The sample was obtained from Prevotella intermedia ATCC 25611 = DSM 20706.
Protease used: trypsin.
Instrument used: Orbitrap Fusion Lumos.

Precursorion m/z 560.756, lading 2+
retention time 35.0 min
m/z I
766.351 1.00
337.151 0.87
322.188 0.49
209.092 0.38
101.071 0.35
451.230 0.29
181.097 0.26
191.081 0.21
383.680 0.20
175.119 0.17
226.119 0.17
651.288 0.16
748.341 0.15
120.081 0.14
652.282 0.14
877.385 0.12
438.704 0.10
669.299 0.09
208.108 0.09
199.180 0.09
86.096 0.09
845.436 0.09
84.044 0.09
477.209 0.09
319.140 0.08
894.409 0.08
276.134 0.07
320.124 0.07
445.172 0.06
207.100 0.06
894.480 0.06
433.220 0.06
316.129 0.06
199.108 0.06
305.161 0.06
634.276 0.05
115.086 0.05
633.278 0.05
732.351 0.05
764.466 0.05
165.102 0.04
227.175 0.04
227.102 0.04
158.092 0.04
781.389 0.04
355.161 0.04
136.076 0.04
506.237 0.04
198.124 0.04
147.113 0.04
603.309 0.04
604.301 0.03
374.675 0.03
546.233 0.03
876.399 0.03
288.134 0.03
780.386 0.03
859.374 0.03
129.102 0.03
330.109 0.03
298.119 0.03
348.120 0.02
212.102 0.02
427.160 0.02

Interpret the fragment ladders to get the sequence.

The neutral mass is 1119.497 Da for the 2+ precursor at m/z 560.756.

y ions: C-terminus first, starting mass water plus a proton (19.018):
y1 175.119: +156.101 = R
y2 322.188: +147.069 = F
y3 451.230: +129.042 = E
y? 669.299: +218.069 = perhaps A + M(+15.99), or M + S (order unknown)
y? 766.351: +97.052 = P
y? 894.409: +128.058 = Q
Mass difference, last y ion to MH+: 226.10 = perhaps E + P (order unknown)

Series: b; read from: N-terminus; start: a proton (1.007):
b2 227.102: +226.095 = perhaps E + P (order unknown)
b3 355.161: +128.059 = Q

Reading, N- to C-terminus: <226.095>QP<218.069>EFR (unresolved stretches are given as masses).

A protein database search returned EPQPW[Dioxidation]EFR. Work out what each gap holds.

The gap of 226.095 is EP, calculated 226.095.
The gap of 218.069 is W[Dioxidation], calculated 218.069.
The whole peptide comes to 1119.499 Da, against 1119.497 measured.

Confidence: 0.90
Labelled peaks: {"y1": 175.12, "y2": 322.19, "y3": 451.23, "y4": 669.30, "y5": 766.35, "y5++": 383.68, "y6": 894.41, "b2": 227.10, "b3": 355.16, "y1-NH3": 158.09, "y2-NH3": 305.16, "y3-H2O": 433.22, "y4-H2O": 651.29, "y5-H2O": 748.34, "y5-H2O++": 374.68, "y6-H2O": 876.40, "y6-NH3": 877.39, "y6-H2O++": 438.70, "b2-H2O": 209.09, "b3-H2O": 337.15, "a2": 199.11, "int. PQ-CO": 198.12, "int. PQ": 226.12, "int. PW[Dioxidation]-CO": 288.13, "int. PW[Dioxidation]": 316.13, "int. W[Dioxidation]E-CO": 320.12, "int. W[Dioxidation]E-H2O": 330.11, "int. W[Dioxidation]E": 348.12, "int. PW[Dioxidation]E-H2O": 427.16, "int. PW[Dioxidation]E": 445.17, "Imm-E-H2O": 84.04, "Imm-Q": 101.07, "Imm-F": 120.08}